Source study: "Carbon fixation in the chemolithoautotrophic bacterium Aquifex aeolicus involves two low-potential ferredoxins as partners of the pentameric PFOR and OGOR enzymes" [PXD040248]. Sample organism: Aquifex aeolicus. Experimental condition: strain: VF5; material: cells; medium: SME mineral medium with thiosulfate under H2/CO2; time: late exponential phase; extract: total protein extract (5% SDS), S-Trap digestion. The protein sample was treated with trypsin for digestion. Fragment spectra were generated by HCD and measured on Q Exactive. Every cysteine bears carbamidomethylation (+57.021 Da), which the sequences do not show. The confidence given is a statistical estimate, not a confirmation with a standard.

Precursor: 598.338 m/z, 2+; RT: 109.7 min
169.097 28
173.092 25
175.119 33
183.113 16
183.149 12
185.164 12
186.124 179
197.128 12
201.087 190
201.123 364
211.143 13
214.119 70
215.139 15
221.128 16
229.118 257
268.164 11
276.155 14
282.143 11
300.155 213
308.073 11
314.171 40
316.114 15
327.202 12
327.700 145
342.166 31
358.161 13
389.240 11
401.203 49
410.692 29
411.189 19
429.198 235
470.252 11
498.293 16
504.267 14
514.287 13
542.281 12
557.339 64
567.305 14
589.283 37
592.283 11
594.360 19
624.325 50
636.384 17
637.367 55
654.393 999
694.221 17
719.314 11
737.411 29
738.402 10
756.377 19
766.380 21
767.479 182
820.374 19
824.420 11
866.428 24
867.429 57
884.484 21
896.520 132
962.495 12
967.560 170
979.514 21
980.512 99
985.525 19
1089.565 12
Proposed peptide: DIAEIPPLTAR
Confidence: firm
Intensity explained: 76%; From protein: Outer membrane protein c (oprC, O66812); Protein positions: 573-583; Taxon: Aquifex aeolicus; Measured neutral mass: 1194.661 Da
Peaks accounted for:
654.393: y6+
201.123: a2+
229.118: b2+
429.198: b4+
300.155: b3+
201.087: internal-AE
767.479: y7+
967.560: y9+
327.700: y6++
896.520: y8+
557.339: y5+
637.367: y6-NH3+
401.203: a4+
314.171: internal-IAE
175.119: y1+
173.092: internal-TA
411.189: b4-H2O+
636.384: y6-H2O+
215.139: internal-LT
211.143: internal-IP
514.287: a5+
197.128: internal-LT-H2O
542.281: b5+
183.149: internal-IP-CO
282.143: b3-H2O+
Probable second peptide in the scan: NVLTNFDLEK, charge 2, m/z 596.81; its peaks: b2+ 214.119, y2+ 276.155, b3+ 327.202, y3+ 389.240, y4+ 504.267, y7+ 866.428, y8+ 979.514